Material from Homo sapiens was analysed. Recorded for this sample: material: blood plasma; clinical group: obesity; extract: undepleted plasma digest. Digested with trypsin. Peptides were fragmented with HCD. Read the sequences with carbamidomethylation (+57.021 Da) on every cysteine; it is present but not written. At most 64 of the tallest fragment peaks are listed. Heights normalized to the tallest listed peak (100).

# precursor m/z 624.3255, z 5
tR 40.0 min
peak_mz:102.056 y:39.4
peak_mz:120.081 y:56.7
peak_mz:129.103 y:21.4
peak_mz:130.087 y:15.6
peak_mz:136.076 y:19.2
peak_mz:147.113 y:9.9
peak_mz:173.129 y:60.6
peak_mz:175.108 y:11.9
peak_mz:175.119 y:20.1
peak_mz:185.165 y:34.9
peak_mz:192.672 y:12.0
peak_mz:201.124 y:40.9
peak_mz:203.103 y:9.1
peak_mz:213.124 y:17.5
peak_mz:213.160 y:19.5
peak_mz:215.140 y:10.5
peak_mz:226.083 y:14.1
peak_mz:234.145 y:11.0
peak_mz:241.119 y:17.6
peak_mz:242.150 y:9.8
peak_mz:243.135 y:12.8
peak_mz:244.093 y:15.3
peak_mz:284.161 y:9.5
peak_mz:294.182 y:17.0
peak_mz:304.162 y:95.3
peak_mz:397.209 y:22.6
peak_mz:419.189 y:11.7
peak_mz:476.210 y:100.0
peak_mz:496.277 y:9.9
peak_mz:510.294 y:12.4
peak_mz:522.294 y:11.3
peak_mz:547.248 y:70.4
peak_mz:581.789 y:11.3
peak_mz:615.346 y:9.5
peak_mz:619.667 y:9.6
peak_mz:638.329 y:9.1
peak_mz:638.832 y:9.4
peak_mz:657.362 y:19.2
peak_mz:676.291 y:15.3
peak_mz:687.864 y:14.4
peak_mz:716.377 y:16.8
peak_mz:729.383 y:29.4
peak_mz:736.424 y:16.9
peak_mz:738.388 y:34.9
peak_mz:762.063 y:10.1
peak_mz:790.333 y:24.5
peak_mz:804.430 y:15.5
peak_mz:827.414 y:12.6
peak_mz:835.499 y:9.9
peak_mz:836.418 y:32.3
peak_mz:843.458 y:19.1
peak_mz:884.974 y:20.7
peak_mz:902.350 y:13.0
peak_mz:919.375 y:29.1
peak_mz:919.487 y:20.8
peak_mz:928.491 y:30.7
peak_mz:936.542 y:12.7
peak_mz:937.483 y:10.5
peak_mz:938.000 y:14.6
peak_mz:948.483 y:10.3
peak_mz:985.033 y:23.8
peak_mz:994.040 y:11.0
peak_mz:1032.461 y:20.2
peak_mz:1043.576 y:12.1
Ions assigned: 175.119 y1 +R; 304.162 y2 +E; 419.189 y3 +D; 476.210 y4 +G; 547.248 y5 +A; 676.291 y6 +E; 790.333 y7 +N; 919.375 y8 +E; 1032.461 y9 +I; 201.124 b2 +SI; 581.789 b10++; 638.329 b11++ +I; 687.864 b12++ +V; 738.388 b13++ +T; 843.458 b15++ +PL; 994.040 b18++ +TSL; 1043.576 b19++ +V; 902.350 y8-NH3; 729.383 b13-H2O++; 884.974 b16-H2O++; 928.491 b17-H2O++; 985.033 b18-H2O++; 173.129 a2; 185.165 internal IV-CO; 213.160 internal IV; 215.140 internal LT; 226.083 internal EN-H2O; 242.150 internal LQ; 243.135 internal IE; 244.093 internal EN; 102.056 imm. E; 638.832 b11++ M+1
Peptide call: SILQMSLDHHIVTPLTSLVIENEAGDER
Est. probability: 99%
PTMs: none
Chemical formula: C134H221N37O46S
Theoretical neutral mass: 3116.5812 Da
Intensity explained: 64%
Backbone bonds with an ion: 16 of 27
From protein: Inter-alpha-trypsin inhibitor heavy chain H2 (ITIH2, P19823)
Species: Homo sapiens
Residues whose order the peaks leave open: S1-I2, L3-H10, P14-L15, T16-L18